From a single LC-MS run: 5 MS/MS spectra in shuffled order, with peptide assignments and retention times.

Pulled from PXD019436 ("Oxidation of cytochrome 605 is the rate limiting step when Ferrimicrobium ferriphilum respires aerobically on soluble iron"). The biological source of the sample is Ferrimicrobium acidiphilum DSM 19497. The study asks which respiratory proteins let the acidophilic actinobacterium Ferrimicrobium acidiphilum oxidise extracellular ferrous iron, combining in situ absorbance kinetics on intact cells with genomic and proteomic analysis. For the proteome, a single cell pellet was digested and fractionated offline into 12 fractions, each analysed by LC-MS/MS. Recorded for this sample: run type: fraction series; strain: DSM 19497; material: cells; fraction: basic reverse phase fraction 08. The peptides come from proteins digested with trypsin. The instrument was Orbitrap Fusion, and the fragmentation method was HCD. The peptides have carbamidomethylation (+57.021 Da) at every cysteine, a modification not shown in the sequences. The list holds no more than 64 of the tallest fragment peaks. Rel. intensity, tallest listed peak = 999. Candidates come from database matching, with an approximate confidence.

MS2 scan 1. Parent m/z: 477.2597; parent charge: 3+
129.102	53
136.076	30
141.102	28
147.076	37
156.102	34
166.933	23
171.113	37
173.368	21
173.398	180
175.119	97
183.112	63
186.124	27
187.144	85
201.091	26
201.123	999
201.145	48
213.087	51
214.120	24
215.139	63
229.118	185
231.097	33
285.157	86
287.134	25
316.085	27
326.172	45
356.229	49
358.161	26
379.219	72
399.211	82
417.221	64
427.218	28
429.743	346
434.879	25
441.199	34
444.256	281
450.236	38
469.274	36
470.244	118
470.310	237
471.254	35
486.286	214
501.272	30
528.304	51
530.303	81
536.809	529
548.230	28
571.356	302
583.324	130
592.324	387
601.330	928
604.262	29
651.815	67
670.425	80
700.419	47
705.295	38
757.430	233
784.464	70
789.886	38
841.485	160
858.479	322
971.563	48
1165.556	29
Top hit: DLETITGQKPATR (confidence 99%)
Peak assignments:
  175.119 y1 +R
  444.256 y4 +PAT
  757.430 y7 +GQK
  379.219 y7^2
  858.479 y8 +T
  429.743 y8^2
  971.563 y9 +I
  486.286 y9^2
  536.809 y10^2 +T
  601.330 y11^2 +E
  229.118 b2 +DL
  358.161 b3 +E
  214.120 y4-NH3^2
  592.324 y11-H2O^2
  441.199 b4-H2O
  201.123 a2
  471.254 p-H2O^3
  187.144 int(TI-CO)
  213.087 int(ET-H2O)
  215.139 int(TI)
  231.097 int(ET)
  287.134 int(TGQ)
Probable co-eluting peptide: LGNVTPVVR (2+), giving b2 171.113, b3 285.157, y4 470.310, y5 571.356, y6 670.425, y7 784.464, y8 841.485
tR = 23.1 min

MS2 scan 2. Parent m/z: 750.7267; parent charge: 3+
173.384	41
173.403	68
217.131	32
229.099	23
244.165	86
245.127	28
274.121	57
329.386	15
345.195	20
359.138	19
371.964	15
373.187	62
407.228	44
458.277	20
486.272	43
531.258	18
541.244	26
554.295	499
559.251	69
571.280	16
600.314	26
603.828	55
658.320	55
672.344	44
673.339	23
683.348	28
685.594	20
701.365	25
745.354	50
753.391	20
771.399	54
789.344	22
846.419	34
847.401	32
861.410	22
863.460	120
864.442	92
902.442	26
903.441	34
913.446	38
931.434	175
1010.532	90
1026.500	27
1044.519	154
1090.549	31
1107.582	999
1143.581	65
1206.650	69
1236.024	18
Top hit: AAMVLSGDWLVPFLNQTYPK (confidence 99%)
Peak assignments:
  244.165 y2 +PK
  407.228 y3 +Y
  863.460 y7
  1010.532 y8 +F
  1107.582 y9 +P
  554.295 y9^2
  1206.650 y10 +V
  603.828 y10^2
  274.121 b3 +AAM
  373.187 b4 +V
  486.272 b5 +L
  745.354 b8 +SGD
  931.434 b9 +W
  1044.519 b10 +L
  1143.581 b11 +V
  1090.549 y9-NH3
  1026.500 b10-H2O
  345.195 a4
  458.277 a5
  903.441 a9
  245.127 int(PF)
  600.314 int(PFLNQ)
  701.365 int(PFLNQT)
tR = 49.7 min

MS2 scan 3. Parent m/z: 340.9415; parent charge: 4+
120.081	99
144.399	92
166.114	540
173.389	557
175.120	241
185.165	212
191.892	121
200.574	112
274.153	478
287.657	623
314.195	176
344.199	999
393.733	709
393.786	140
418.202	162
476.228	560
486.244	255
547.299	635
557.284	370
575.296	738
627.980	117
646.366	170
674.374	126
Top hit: FRDGVVIAGDRR (confidence 99%)
Peak assignments:
  175.120 y1 +R
  166.114 y2^2 +R
  287.657 y5^2 +AGD
  344.199 y6^2 +I
  393.733 y7^2 +V
  476.228 b4
  575.296 b5 +V
  314.195 y2-NH3
  486.244 y4-NH3
  557.284 b5-H2O
  547.299 a5
  120.081 F immonium
tR = 20.3 min

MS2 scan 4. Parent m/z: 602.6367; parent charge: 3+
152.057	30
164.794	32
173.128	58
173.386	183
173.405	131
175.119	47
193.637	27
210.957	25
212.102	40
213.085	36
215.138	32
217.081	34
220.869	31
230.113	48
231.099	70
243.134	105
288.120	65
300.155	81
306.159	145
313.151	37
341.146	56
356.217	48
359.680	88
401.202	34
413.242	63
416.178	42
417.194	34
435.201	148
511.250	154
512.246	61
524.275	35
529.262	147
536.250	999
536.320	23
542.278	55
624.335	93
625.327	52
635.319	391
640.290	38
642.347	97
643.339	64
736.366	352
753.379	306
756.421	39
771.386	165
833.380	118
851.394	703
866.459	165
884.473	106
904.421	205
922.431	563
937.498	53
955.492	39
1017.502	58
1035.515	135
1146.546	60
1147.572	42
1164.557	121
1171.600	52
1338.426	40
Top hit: GATEGLIEIADTVTEMR (confidence 99%)
Peak assignments:
  175.119 y1 +R
  306.159 y2 +M
  435.201 y3 +E
  536.250 y4 +T
  635.319 y5 +V
  736.366 y6 +T
  851.394 y7 +D
  922.431 y8 +A
  1035.515 y9 +I
  1164.557 y10 +E
  230.113 b3 +GAT
  416.178 b5 +EG
  529.262 b6 +L
  642.347 b7 +I
  771.386 b8 +E
  884.473 b9 +I
  417.194 y3-H2O
  359.680 y6-H2O^2
  833.380 y7-H2O
  904.421 y8-H2O
  1017.502 y9-H2O
  1146.546 y10-H2O
  212.102 b3-H2O
  341.146 b4-H2O
  511.250 b6-H2O
  624.335 b7-H2O
  753.379 b8-H2O
  866.459 b9-H2O
  937.498 b10-H2O
  213.085 int(TE-H2O)
  215.138 int(IE-CO)
  217.081 int(DT)
  231.099 int(TE)
  243.134 int(IE)
  288.120 int(TEG)
  300.155 int(EGL)
  356.217 int(LIE)
  401.202 int(TEGL)
  413.242 int(EGLI)
tR = 44.3 min

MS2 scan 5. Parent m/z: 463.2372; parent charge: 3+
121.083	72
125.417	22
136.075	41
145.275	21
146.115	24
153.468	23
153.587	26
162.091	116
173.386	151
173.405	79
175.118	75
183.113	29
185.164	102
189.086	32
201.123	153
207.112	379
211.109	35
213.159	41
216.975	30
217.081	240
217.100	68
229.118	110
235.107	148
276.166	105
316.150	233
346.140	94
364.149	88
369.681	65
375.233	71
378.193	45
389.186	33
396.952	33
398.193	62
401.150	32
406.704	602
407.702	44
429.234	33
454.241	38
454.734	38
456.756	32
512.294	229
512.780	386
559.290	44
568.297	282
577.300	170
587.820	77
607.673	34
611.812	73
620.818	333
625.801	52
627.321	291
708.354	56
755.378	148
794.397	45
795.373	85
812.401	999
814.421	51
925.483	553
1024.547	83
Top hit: FSEVLGQDHVTR (confidence 99%)
Peak assignments:
  175.118 y1 +R
  276.166 y2 +T
  375.233 y3 +V
  512.294 y4 +H
  627.321 y5 +D
  755.378 y6 +Q
  378.193 y6^2
  812.401 y7 +G
  406.704 y7^2
  925.483 y8 +L
  1024.547 y9 +V
  512.780 y9^2
  577.300 y10^2 +E
  620.818 y11^2 +S
  235.107 b2 +FS
  364.149 b3 +E
  369.681 y6-NH3^2
  795.373 y7-NH3
  398.193 y7-NH3^2
  454.241 y8-H2O^2
  454.734 y8-NH3^2
  568.297 y10-H2O^2
  611.812 y11-H2O^2
  346.140 b3-H2O
  207.112 a2
  183.113 int(VT-H2O)
  185.164 int(VL-CO)
  189.086 int(SE-CO)
  201.123 int(VT)
  211.109 int(EV-H2O)
  213.159 int(VL)
  217.081 int(SE)
  229.118 int(EV)
  316.150 int(SEV)
  429.234 int(SEVL)
tR = 23.3 min